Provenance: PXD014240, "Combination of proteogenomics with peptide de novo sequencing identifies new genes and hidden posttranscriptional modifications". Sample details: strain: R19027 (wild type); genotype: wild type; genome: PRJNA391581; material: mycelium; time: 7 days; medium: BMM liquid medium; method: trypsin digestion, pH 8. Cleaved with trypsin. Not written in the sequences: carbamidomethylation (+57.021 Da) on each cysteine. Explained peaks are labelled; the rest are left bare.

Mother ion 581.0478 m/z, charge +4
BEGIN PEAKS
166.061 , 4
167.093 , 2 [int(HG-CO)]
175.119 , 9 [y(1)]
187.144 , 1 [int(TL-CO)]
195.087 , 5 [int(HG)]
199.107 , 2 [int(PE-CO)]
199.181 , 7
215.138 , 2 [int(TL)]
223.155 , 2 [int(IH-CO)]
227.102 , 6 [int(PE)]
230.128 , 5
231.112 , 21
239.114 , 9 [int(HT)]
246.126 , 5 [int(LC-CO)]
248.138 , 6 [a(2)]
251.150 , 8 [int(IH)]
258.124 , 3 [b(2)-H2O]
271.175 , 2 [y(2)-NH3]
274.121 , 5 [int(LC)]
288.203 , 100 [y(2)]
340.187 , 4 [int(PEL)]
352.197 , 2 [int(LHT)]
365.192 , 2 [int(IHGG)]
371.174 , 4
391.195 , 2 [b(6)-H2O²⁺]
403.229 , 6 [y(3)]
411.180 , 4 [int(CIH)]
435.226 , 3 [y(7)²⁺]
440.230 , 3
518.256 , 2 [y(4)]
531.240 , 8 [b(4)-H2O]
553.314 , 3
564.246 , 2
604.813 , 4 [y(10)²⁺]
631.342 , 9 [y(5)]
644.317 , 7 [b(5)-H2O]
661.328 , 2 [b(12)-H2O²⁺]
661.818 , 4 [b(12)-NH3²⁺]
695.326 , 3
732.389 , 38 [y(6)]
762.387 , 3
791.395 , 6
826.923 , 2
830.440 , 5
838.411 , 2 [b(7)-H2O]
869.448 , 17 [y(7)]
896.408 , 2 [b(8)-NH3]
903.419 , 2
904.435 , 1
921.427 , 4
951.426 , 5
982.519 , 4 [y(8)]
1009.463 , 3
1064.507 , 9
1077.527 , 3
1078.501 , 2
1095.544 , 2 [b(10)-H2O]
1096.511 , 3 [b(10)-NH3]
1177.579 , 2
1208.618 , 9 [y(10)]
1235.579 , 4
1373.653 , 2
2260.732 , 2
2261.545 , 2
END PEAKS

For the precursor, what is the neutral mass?
(m/z − 1.00728) × 4 = 2320.162 Da.

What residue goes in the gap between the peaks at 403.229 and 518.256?
The step is 115.027; aspartate (D) has residue mass 115.027 and matches it.

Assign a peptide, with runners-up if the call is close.
QFLCIHGGLSPELHTLDDIR
Reliability: near certain, 99%
Could also be: none

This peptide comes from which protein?
Serine/threonine-protein phosphatase (SMACR_02648, A0A8S9A841), residues 232 to 251.